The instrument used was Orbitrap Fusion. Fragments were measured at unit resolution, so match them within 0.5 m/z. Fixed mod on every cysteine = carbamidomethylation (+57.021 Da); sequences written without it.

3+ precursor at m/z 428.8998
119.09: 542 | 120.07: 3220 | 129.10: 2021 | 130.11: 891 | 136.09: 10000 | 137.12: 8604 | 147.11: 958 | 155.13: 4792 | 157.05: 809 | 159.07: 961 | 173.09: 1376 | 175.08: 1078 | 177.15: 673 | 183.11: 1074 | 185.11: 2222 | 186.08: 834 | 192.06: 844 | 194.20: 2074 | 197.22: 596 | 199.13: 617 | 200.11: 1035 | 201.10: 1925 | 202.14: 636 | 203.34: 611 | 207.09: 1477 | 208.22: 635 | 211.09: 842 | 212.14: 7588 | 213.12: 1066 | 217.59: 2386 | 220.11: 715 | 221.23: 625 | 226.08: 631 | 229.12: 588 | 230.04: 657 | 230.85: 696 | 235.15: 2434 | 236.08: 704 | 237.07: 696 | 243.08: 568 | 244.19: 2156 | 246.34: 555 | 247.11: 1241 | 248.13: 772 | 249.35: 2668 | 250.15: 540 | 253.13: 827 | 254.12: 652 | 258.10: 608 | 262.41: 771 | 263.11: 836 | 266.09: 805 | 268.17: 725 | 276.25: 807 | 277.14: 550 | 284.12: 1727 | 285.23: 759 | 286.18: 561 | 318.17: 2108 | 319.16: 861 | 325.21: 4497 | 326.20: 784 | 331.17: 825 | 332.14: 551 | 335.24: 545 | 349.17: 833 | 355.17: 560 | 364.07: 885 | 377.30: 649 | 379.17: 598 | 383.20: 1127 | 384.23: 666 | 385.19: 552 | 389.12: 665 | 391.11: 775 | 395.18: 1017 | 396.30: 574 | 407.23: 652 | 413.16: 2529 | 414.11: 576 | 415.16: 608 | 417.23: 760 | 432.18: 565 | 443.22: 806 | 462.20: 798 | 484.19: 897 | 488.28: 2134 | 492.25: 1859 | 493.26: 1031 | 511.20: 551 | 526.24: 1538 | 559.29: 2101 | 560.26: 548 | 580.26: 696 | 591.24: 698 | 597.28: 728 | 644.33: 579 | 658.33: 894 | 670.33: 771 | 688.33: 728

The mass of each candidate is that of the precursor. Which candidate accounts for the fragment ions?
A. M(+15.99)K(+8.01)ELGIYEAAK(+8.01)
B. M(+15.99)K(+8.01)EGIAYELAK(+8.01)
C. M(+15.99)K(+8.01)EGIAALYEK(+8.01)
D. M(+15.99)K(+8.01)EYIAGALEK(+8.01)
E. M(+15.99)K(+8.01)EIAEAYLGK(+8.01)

E, that is, M(+15.99)K(+8.01)EIAEAYLGK(+8.01).

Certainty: 99%
Fragment matches:
155.13  y1
212.14  y2
325.21  y3
488.28  y4
559.29  y5
688.33  y6
284.12  b2
413.16  b3
207.09  b3(2+)
526.24  b4
597.28  b5
266.09  b2-H2O
395.18  b3-H2O
120.07  a1
136.09  immonium Y
414.11  b3 isotope